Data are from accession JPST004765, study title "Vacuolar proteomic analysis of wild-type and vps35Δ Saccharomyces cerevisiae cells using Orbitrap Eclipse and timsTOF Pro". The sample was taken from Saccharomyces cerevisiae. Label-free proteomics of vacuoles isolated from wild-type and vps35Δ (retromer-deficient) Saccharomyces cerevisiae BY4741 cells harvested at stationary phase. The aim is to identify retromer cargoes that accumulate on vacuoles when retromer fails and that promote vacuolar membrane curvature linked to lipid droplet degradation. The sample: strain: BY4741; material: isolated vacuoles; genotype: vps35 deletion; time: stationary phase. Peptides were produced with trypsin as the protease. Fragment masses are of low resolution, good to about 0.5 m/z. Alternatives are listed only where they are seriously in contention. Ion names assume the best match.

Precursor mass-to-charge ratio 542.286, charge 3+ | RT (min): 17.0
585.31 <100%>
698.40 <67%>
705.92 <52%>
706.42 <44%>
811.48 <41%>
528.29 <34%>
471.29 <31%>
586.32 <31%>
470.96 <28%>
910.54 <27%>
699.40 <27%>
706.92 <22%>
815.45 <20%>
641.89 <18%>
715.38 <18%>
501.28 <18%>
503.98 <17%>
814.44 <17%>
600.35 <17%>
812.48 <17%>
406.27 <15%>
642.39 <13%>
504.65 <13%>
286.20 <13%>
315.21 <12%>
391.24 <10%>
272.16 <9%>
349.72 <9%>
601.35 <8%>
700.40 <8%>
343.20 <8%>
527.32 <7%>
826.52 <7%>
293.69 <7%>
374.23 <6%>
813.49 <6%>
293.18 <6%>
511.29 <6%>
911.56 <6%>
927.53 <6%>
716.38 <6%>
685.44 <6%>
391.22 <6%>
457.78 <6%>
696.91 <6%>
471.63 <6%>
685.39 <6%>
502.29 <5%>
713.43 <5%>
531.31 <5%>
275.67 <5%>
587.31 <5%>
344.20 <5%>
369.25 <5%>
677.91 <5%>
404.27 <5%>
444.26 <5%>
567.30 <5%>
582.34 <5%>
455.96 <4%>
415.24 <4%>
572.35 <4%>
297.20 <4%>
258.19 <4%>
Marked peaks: {"391.24": "y3", "528.29": "y4", "585.31": "y5", "293.18": "y5^2", "698.40": "y6", "811.48": "y7", "406.27": "y7^2", "910.54": "y8", "641.89": "y10^2", "705.92": "y12^2", "471.29": "y12^3", "503.98": "y13^3", "272.16": "b3", "343.20": "b4", "715.38": "b6", "814.44": "b7", "927.53": "b8", "286.20": "y2-H2O", "374.23": "y3-NH3", "567.30": "y5-H2O", "315.21": "a4", "501.28": "a5", "586.32": "y5+i", "699.40": "y6+i", "716.38": "b6+i", "812.48": "y7+i", "911.56": "y8+i"}
Best hit: DVGAK[+58.0055]WVILGHSER, likely, 65%; alternatively something unlisted, unlikely, 35%
Precursor neutral mass: 1623.836 Da